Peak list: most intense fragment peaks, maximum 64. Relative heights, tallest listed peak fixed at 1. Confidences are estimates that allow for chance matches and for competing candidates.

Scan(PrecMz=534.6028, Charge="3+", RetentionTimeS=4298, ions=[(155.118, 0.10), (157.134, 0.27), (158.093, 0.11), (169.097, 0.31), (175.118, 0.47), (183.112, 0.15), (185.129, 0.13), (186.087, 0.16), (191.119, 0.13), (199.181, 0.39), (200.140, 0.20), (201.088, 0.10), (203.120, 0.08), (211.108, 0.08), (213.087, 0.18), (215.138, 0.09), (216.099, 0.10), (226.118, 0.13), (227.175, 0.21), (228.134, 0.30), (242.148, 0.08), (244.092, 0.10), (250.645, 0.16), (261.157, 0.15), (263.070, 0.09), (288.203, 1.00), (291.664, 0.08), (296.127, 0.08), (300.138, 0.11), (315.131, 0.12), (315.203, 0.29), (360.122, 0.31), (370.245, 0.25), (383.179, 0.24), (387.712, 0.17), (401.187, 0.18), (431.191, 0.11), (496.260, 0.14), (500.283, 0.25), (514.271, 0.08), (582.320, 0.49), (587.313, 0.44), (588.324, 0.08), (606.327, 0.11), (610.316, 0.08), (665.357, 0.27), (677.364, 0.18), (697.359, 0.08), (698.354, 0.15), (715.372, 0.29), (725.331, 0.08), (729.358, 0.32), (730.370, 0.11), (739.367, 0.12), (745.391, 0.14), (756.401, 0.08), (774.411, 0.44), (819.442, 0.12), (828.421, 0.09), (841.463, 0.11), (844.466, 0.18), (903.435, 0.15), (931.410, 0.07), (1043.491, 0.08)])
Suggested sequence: LNAELSAGMQSPDIR
Confidence: 99%
Runners-up: n/a
Modified residues: none
Theoretical neutral mass: 1600.7879 Da
Error: -0.8 ppm
Matched intensity: 34%
Bonds covered: 7 of 14
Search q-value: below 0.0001
Protein: Extra-cytoplasmic Solute Receptor (bug, Q1LIS8)
Location: 268-282
Species: Cupriavidus metallidurans
Annotated peaks: 288.203 y2; 175.118 y1; 587.313 y5; 228.134 b2; 715.372 y6; 500.283 y4; 200.140 a2; 250.645 y4(2+); 903.435 y8; 315.131 NAE internal; 739.367 b8-NH3; 158.093 y1-NH3; 216.099 SAG internal; 211.108 b2-NH3; 610.316 b6-H2O; 1043.491 y10-H2O; 697.359 y6-H2O
Another precursor seems to contribute: KAGLPDM[Oxidation]VPAMTINK, charge 3, m/z 534.62; its peaks: 261.157 y2; 370.245 b4; 582.320 b6; 606.327 y5; 677.364 y6; 729.358 b7

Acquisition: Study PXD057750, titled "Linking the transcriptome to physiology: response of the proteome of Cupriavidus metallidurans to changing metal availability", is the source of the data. The analysed material came from Cupriavidus metallidurans CH34. Recorded for this sample: medium: Tris-buffered mineral salt medium with sodium gluconate. Digested with trypsin. Acquired on Orbitrap Exploris 480 with HCD.